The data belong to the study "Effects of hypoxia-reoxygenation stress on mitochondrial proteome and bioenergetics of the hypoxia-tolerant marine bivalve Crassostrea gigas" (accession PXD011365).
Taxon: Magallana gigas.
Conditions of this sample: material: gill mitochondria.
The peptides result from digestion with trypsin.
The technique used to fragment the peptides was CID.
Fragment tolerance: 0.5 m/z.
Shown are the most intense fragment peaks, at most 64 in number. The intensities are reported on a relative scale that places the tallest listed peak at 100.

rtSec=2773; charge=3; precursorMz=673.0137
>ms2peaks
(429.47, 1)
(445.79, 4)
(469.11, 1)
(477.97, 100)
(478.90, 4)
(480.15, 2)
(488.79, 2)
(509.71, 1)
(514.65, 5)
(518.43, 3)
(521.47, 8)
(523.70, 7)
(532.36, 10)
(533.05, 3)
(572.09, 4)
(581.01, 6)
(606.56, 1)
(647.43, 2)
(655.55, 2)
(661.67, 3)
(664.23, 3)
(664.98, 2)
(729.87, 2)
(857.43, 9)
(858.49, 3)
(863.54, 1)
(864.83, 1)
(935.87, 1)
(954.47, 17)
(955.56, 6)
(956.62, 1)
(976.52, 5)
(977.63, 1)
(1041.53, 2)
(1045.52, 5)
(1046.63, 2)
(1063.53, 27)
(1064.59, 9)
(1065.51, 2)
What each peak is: 857.43 (y7), 954.47 (y8 +P), 477.97 (y8 2+), 1041.53 (y9 +S), 521.47 (y9 2+), 976.52 (b9), 1063.53 (b10 +S), 532.36 (b10 2+), 581.01 (b11 2+ +P), 1045.52 (b10-H2O), 858.49 (y7 isotope), 955.56 (y8 isotope), 977.63 (b9 isotope), 1046.63 (b10-H2O isotope), 1064.59 (b10 isotope)
Assignment: SSNPHILNISPPLNM(ox)NPR
ID confidence: 0.90
Share of listed intensity explained: 79% | Backbone bonds with an ion: 3 of 17 | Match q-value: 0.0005 | Measured neutral mass: 2016.019 Da